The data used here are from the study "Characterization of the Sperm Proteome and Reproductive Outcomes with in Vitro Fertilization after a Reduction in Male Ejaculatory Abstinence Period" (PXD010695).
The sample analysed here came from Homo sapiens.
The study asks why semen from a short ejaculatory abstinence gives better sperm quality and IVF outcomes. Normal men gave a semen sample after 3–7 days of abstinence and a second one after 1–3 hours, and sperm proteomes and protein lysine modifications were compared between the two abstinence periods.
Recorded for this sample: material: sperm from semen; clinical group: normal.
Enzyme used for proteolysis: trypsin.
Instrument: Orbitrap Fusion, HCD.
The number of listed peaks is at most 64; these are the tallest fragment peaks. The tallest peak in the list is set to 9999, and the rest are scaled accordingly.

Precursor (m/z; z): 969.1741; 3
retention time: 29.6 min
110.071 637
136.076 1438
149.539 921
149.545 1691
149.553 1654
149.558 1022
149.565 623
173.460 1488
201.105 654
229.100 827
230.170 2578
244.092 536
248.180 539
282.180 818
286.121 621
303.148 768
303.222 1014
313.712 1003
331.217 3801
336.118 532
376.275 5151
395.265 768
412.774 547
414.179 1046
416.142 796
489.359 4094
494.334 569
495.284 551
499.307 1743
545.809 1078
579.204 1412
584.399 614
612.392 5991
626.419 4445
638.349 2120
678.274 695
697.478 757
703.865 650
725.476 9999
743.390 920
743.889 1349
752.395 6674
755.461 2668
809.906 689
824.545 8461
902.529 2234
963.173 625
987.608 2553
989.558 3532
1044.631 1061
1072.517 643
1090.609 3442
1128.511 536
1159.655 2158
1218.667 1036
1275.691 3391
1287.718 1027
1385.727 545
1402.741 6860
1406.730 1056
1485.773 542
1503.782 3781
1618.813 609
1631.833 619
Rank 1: [TMT6plex]-TPALIVYGDQDPMGQTSFEHLK[TMT6plex], near certain, 99%
PTMs: a TMT 6/10/11-plex tag on the N-terminus and a TMT 6/10/11-plex tag on K22; Chemical formula: C125[13C]8H207N29[15N]2O39S; Theoretical neutral mass: 2904.5097 Da; Cleavages seen: 20 of 21; Organism: Homo sapiens; Observed mass: 2904.500 Da
Identified fragments: y1+ +K[TMT6plex] at 376.275, y2+ +L at 489.359, y3+ +H at 626.419, y3++ at 313.712, y4+ +E at 755.461, y5+ +F at 902.529, y6+ +S at 989.558, y6++ at 495.284, y7+ +T at 1090.609, y7++ at 545.809, y8+ +Q at 1218.667, y9+ +G at 1275.691, y9++ at 638.349, y10+ +M at 1406.730, y10++ at 703.865, y11+ +P at 1503.782, y11++ at 752.395, y12+ +D at 1618.813, y12++ at 809.906, b1+ +[TMT6plex]-T at 331.217, b3+ +PA at 499.307, b4+ +L at 612.392, b5+ +I at 725.476, b6+ +V at 824.545, b7+ +Y at 987.608, b8+ +G at 1044.631, b9+ +D at 1159.655, b10+ +Q at 1287.718, b11+ +D at 1402.741, y11-H2O+ at 1485.773, y11-H2O++ at 743.390, a1+ at 303.222, a4+ at 584.399, a5+ at 697.478, parent-H2O+++ at 963.173, int. PM-CO at 201.105, int. PM at 229.100, int. DQ at 244.092, int. PAL at 282.180, int. PMG at 286.121, int. YGD at 336.118, int. PALI at 395.265, int. FEH at 414.179, int. GDQD at 416.142, int. PALIV at 494.334, immonium H at 110.071, immonium Y at 136.076, intact tag at 230.170, y11-H2O++ iso1 at 743.889